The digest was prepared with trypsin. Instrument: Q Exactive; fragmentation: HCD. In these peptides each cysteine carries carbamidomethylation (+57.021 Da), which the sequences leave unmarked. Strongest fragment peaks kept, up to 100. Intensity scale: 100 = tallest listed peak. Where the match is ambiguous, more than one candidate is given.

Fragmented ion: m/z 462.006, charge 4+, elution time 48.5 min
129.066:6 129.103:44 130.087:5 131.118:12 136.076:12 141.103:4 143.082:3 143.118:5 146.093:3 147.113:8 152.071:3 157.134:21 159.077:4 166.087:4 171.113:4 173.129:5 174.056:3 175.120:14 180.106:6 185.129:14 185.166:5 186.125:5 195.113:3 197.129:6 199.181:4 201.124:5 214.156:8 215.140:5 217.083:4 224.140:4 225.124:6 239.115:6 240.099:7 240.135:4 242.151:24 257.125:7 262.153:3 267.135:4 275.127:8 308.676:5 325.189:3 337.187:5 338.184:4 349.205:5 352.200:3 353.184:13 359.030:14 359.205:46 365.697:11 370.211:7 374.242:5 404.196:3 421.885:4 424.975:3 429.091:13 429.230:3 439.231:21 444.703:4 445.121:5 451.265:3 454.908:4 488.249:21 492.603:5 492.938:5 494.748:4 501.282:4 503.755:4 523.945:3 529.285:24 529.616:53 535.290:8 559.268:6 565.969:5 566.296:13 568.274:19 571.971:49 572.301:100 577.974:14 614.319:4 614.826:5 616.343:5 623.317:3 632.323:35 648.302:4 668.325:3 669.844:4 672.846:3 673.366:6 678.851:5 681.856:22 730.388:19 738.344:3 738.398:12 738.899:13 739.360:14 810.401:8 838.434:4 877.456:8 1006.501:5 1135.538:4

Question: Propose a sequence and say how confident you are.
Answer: IQQLVKEEFGGKEPSR
Est. probability: 99%

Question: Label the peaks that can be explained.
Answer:
mz,ion
175.120,y1
180.106,y3 2+
214.156,a2
224.140,b2-H2O
225.124,y6 3+
242.151,b2
262.153,y2
308.676,y5 2+
337.187,y6 2+
352.200,b3-H2O
353.184,b3-NH3
359.205,y3
365.697,y7 2+
370.211,b3
421.885,y11 3+
439.231,y8 2+
454.908,y12 3+
488.249,y4
492.603,y13 3+
492.938,y13 3+ M+1
494.748,y9-H2O 2+
503.755,y9 2+
535.290,y14 3+
559.268,y10-H2O 2+
568.274,y10 2+
577.974,y15 3+
616.343,y5
623.317,y11-H2O 2+
632.323,y11 2+
672.846,y12-H2O 2+
673.366,y6
681.856,y12 2+
730.388,y7
738.398,y13 2+
738.899,y13 2+ M+1
877.456,y8
1006.501,y9
1135.538,y10

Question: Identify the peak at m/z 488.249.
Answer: The annotation at m/z 488.249 is y4, which stands for the last 4 residues (EPSR), charge 1+.